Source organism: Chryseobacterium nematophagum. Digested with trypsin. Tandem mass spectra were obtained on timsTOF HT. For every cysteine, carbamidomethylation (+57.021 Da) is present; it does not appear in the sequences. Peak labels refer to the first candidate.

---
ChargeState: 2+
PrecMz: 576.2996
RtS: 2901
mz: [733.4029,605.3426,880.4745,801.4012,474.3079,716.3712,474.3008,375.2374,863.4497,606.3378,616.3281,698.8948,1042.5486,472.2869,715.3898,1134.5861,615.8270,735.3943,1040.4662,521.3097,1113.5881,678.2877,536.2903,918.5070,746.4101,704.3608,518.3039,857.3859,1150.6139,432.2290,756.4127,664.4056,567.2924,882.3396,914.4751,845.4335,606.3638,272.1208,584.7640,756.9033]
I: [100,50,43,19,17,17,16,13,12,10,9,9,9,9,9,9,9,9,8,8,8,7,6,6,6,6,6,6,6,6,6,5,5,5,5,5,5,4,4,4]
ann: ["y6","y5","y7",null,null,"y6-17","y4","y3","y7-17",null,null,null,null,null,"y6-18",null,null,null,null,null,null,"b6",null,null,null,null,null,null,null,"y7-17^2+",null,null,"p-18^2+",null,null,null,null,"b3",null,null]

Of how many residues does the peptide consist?
It contains 10 residues.

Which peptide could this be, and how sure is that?
- GDVFQMVLSR (prob. 0.99)

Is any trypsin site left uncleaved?
No site was missed.

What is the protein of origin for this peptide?
Anthranilate synthase component 1 (D1631_12710, A0A3M7TGU4), residues 223 to 232 (shared; other genes: 1).

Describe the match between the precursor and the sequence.
By calculation the m/z is 576.2975, which means an error of +3.6 ppm.